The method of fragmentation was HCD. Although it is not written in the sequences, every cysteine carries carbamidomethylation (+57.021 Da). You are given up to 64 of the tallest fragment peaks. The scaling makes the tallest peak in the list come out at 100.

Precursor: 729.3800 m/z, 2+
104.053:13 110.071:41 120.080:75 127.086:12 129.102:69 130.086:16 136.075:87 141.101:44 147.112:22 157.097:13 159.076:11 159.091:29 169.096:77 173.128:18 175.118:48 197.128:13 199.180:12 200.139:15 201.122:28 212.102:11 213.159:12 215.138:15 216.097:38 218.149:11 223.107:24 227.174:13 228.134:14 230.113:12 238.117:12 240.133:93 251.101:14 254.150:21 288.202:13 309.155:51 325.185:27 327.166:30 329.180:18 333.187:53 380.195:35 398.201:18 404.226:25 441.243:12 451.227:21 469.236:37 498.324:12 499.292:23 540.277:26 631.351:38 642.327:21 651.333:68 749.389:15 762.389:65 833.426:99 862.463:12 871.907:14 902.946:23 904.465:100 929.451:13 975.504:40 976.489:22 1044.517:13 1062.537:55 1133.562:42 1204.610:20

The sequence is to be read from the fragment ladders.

From precursor m/z 729.3800 and charge 2+, the neutral mass comes to 1456.745 Da.

y ladder as read from the C-terminus, with water plus a proton (19.018) as the base:
y1 175.118: +156.100 = R
y3 333.187: +158.069 = a gap that may be A + S, or G + T (this step gives no order)
y4 404.226: +71.039 = A
y6 631.351: +227.125 = a gap that may be A + R, or L/I + N, or Q + V (this step gives no order)
y7 762.389: +131.038 = M
y8 833.426: +71.037 = A
y9 904.465: +71.039 = A
y10 975.504: +71.039 = A
y11 1062.537: +87.033 = S
y12 1133.562: +71.025 = A
y13 1204.610: +71.048 = A
Whole peptide (MH+) minus the last y ion: 253.14 = a gap that may be P + R (this step gives no order)

Stepping through the b ions from the N-terminus, beginning from a proton (1.007):
b(n) 157.097: +156.090 = a gap that may be R, or G + V (this step gives no order)
b(n) 254.150: +97.053 = P
b(n) 325.185: +71.035 = A

These steps get as far as [gap 156.090]PAASAAAM[gap 227.125]A[gap 158.069]R, leaving the gaps open.

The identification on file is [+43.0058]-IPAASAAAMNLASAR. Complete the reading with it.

[+43.0058]-I accounts for the 156.090 gap (calc. 156.090).
NL accounts for the 227.125 gap (calc. 227.127).
SA accounts for the 158.069 gap (calc. 158.069).
Its calculated mass is 1456.746 Da, and the precursor gives 1456.745.

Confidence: high
Fragment annotation:
- 104.053: immonium M
- 129.102: a1
- 141.101: int. PA-CO
- 157.097: b1
- 159.076: int. AS
- 169.096: int. PA
- 175.118: y1
- 200.139: int. NL-CO
- 212.102: int. AAS-H2O
- 228.134: int. NL
- 230.113: int. AAS
- 240.133: int. PAA
- 254.150: b2
- 325.185: b3
- 327.166: int. PAAS
- 333.187: y3
- 398.201: int. PAASA
- 404.226: y4
- 469.236: int. PAASAA
- 499.292: y5-H2O
- 631.351: y6
- 642.327: y14-H2O(2+)
- 651.333: y14(2+)
- 762.389: y7
- 833.426: y8
- 904.465: y9
- 975.504: y10
- 1044.517: y11-H2O
- 1062.537: y11
- 1133.562: y12
- 1204.610: y13